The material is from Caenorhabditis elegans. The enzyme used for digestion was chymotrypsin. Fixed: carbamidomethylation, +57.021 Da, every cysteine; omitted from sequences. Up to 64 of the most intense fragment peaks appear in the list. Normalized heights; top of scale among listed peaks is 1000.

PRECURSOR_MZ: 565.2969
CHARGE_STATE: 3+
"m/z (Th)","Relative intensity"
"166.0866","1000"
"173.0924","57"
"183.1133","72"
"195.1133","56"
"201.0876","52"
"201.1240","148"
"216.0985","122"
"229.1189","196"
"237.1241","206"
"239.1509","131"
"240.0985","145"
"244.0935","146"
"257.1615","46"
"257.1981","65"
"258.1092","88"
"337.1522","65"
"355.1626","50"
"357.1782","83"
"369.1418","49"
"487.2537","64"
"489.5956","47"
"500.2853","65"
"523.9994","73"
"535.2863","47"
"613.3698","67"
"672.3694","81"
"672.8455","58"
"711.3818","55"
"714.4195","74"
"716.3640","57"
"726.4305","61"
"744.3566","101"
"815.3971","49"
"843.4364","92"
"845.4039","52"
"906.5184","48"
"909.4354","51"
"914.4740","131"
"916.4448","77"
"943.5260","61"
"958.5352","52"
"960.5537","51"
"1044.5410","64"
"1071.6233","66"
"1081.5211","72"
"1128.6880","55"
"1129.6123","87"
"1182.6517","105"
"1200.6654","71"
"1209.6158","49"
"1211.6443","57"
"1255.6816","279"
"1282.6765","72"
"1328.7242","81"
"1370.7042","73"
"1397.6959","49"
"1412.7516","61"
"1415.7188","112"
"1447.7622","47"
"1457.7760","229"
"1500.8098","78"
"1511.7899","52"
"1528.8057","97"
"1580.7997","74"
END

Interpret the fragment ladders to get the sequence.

At charge 3+, a precursor m/z of 565.2969 gives a neutral mass of 1692.869 Da.

y ladder as read from the C-terminus, with water plus a proton (19.018) as the base:
y1 166.0866: +147.0688 = F
y2 237.1241: +71.0375 = A
y? 909.4354: +672.3113 = a gap of unknown composition
y? 1081.5211: +172.0857 = possibly A + T
y? 1209.6158: +128.0947 = K
y? 1580.7997: +371.1839 = a gap of unknown composition
Step from the last y ion to MH+: 113.08 = L/I

b series | from N-terminus | start H+ (1.007):
b2 229.1189: +228.1116 = possibly D + L/I, or E + V, or M + P
b3 357.1782: +128.0593 = Q
b5 613.3698: +256.1916 = possibly K + K
b6 714.4195: +101.0497 = T
b? 943.5260: +229.1065 = possibly Q + T
b? 1071.6233: +128.0973 = K
b? 1200.6654: +129.0421 = E
b? 1328.7242: +128.0588 = Q
b? 1457.7760: +129.0518 = E
b? 1528.8057: +71.0297 = A
From the last b ion to the whole peptide (MH+, less water): 147.06 = F

Given the precursor mass, the b ion at 229.1189 and the y ion at 1580.7997 break bonds that are 115.04 apart: D
Given the precursor mass, the b ion at 357.1782 and the y ion at 1209.6158 break bonds that are 128.09 apart: K
Given the precursor mass, the b ion at 714.4195 and the y ion at 909.4354 break bonds that are 71.03 apart: A
Given the precursor mass, the b ion at 943.5260 and the y ion at 909.4354 break bonds that are 158.08 apart: possibly A + S, or G + T

The steps fix LDQKKTA<158.08>KEQEAF, where a mass stands for residues that they leave open. I and L are not distinguished.

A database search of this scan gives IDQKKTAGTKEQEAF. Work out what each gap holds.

158.08 = GT (calculated 158.069)
Whole peptide: calculated 1692.868 Da, measured 1692.869.

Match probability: 99%
Peaks accounted for: 166.0866 is y1, 1457.7760 is b13, 237.1241 is y2, 229.1189 is b2, 201.1240 is a2, 244.0935 is internal DQ, 240.0985 is internal EQ-H2O, 216.0985 is internal DQ-CO, 1182.6517 is b11-H2O, 1528.8057 is b14, 258.1092 is internal EQ, 357.1782 is b3, 1328.7242 is b12, 1500.8098 is a14, 714.4195 is b6, 1580.7997 is y14, 1081.5211 is y10, 1200.6654 is b11, 613.3698 is b5, 1071.6233 is b10, 500.2853 is internal DQKK, 257.1981 is internal KK, 487.2537 is internal TKEQ, 943.5260 is b9, 173.0924 is internal TA, 1511.7899 is b14-NH3, 201.0876 is internal EA, 909.4354 is y8, 1209.6158 is y11, 1447.7622 is y13-H2O, 257.1615 is internal QK